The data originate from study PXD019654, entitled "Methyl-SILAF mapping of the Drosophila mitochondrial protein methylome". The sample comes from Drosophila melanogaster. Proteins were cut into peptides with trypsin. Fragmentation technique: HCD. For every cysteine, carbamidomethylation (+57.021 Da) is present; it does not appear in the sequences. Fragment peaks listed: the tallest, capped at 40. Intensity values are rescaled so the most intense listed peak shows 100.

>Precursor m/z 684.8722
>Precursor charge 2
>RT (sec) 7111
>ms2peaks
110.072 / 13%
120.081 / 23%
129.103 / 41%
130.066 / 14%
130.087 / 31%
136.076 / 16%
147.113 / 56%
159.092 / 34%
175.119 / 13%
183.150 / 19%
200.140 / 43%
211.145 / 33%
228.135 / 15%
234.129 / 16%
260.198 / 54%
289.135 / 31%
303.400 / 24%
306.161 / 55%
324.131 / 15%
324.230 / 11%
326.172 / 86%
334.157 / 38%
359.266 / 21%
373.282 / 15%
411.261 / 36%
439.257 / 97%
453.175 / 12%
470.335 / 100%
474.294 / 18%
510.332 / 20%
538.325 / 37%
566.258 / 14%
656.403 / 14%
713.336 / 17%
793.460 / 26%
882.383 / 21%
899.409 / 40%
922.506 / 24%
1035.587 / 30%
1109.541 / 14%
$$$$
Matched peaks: 470.335 = y4, 439.257 = DPLL internal, 326.172 = DPL internal, 147.113 = y1, 306.161 = a2, 260.198 = y2, 129.103 = y1-H2O, 899.409 = b7, 334.157 = b2, 159.092 = imm(W), 211.145 = PL internal, 130.087 = y1-NH3, 1035.587 = y9, 793.460 = y7, 922.506 = y8, 120.081 = imm(F), 183.150 = PL-CO internal, 713.336 = b5, 373.282 = y3, 324.131 = HAD internal, 656.403 = y6, 1109.541 = b9, 110.072 = imm(H), 453.175 = EHAD internal, 324.230 = PLL internal
Peptide candidates:
  WFLEHADPLLK, high, 99%
Modified residues: none | Molecular formula: C67H97N15O16 | Calculated mass: 1367.7238 Da | Bonds covered: 8 of 10 | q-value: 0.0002 | Taxon: Drosophila melanogaster | Neutral mass: 1367.730 Da | Cleavage: one end was not made by the enzyme